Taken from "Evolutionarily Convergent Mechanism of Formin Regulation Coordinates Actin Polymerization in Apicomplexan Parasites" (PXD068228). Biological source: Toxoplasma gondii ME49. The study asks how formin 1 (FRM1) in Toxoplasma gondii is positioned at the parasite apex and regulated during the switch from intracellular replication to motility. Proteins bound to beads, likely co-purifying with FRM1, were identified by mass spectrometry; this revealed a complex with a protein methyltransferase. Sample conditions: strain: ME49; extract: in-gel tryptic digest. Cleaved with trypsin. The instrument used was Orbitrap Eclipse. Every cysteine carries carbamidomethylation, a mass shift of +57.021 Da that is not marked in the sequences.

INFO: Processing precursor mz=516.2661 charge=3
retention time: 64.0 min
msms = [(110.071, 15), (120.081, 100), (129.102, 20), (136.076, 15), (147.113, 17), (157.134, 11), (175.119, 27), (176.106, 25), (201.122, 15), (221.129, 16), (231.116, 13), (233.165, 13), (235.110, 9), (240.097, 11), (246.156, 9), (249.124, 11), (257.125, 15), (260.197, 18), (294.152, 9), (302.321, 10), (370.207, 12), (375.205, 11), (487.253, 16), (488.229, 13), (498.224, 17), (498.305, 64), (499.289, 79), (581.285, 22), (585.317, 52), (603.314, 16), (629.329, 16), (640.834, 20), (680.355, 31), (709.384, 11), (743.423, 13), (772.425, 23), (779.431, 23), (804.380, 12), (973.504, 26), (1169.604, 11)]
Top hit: FTEPVGHVVYGWR [0.99]
Molecular formula: C74H103N19O18 | Error: +2.3 ppm | Share of listed intensity explained: 45% | Bond coverage: 7 of 12 | Organism: Toxoplasma gondii
Matched peaks:
mz,ion
110.071,imm(H)
120.081,imm(F)
136.076,imm(Y)
175.119,y1
221.129,a2
231.116,b2-H2O
249.124,b2
487.253,y8(2+)
581.285,y4
585.317,y10(2+)
640.834,y11-H2O(2+)
680.355,y5
779.431,y6
973.504,y8